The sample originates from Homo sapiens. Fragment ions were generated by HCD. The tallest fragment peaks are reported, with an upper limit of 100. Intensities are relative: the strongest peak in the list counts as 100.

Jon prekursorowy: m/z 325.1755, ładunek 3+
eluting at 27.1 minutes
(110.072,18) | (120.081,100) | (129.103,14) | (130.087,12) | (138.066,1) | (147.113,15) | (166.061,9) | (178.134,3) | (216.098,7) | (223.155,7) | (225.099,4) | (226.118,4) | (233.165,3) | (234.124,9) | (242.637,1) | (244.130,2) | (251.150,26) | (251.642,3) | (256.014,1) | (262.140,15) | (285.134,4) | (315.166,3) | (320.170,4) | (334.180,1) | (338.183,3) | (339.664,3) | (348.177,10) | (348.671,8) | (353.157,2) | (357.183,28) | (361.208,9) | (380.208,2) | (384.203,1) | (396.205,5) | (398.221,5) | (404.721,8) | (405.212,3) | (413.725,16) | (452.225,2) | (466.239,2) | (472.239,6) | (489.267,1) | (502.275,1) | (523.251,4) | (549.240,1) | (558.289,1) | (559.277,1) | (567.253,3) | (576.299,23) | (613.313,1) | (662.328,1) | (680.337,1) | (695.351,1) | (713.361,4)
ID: FLHSQVDK
Reliability: 0.99
Monoisotopic mass: 972.5029 Da; Share of listed intensity explained: 89%; From protein: Chondroitin sulfate N-acetylgalactosaminyltransferase 1 (CSGALNACT1, Q8TDX6); Protein's organism: Homo sapiens; Measured neutral mass: 972.505 Da; Order not fixed by the main ion series: none
Marked peaks:
m/z 110.072: immonium H
m/z 120.081: immonium F
m/z 129.103: y1-H2O
m/z 130.087: y1-NH3
m/z 147.113: y1
m/z 216.098: int(SQ)
m/z 223.155: int(LH-CO)
m/z 225.099: int(HS)
m/z 233.165: a2
m/z 234.124: b4-H2O++
m/z 244.130: y2-H2O
m/z 251.150: int(LH)
m/z 262.140: y2
m/z 315.166: int(SQV)
m/z 320.170: int(LHS-H2O)
m/z 338.183: int(LHS)
m/z 348.177: b6-NH3++
m/z 348.671: y6-NH3++
m/z 353.157: int(HSQ)
m/z 357.183: y6++
m/z 361.208: y3
m/z 380.208: b3-H2O
m/z 398.221: b3
m/z 404.721: y7-H2O++
m/z 405.212: y7-NH3++
m/z 413.725: y7++
m/z 452.225: int(HSQV)
m/z 466.239: int(LHSQ)
m/z 472.239: y4-NH3
m/z 489.267: y4
m/z 558.289: y5-H2O
m/z 559.277: y5-NH3
m/z 576.299: y5
m/z 613.313: b5
m/z 695.351: b6-NH3
m/z 713.361: y6